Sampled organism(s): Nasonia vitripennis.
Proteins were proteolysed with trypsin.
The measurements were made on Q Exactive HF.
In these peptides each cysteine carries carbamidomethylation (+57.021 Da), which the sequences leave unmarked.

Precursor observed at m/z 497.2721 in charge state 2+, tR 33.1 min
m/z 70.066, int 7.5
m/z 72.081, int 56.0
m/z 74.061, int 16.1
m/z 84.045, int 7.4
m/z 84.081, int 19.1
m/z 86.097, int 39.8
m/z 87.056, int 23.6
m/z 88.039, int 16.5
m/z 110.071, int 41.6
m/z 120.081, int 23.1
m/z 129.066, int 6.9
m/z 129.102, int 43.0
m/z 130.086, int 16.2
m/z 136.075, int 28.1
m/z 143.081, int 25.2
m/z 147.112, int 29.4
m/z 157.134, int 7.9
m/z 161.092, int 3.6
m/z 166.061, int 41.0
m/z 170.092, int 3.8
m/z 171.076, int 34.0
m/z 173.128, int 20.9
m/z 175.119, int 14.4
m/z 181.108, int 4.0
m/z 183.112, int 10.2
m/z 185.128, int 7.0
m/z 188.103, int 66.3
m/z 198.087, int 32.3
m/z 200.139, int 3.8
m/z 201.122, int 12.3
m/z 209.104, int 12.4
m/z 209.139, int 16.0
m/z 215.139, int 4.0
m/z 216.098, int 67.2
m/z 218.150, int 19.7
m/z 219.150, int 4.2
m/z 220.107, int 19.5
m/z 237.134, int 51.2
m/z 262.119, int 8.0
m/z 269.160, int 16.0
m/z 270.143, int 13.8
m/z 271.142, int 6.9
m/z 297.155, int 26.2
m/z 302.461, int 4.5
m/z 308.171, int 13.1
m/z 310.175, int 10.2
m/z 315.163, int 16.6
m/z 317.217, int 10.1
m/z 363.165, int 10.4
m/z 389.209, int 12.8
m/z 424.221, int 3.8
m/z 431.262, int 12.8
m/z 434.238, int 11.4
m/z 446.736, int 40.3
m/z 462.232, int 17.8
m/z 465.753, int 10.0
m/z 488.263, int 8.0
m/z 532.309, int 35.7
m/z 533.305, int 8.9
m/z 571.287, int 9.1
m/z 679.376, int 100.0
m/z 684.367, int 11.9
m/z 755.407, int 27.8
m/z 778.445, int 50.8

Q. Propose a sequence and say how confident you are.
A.
1. NTVFTNVAK - firm

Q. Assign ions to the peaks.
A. 147.112 -> y1, 218.150 -> y2, 317.217 -> y3, 431.262 -> y4, 532.309 -> y5, 679.376 -> y6, 778.445 -> y7, 216.098 -> b2, 315.163 -> b3, 462.232 -> b4, 129.102 -> y1-H2O, 130.086 -> y1-NH3, 200.139 -> y2-H2O, 201.122 -> y2-NH3, 198.087 -> b2-H2O, 297.155 -> b3-H2O, 87.056 -> a1, 188.103 -> a2, 434.238 -> a4, 488.263 -> precursor-H2O 2+, 363.165 -> int. FTN, 72.081 -> imm V, 74.061 -> imm T, 84.081 -> imm K-NH3, 120.081 -> imm F

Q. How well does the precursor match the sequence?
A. A theoretical m/z of 497.2718 puts the error at +0.6 ppm.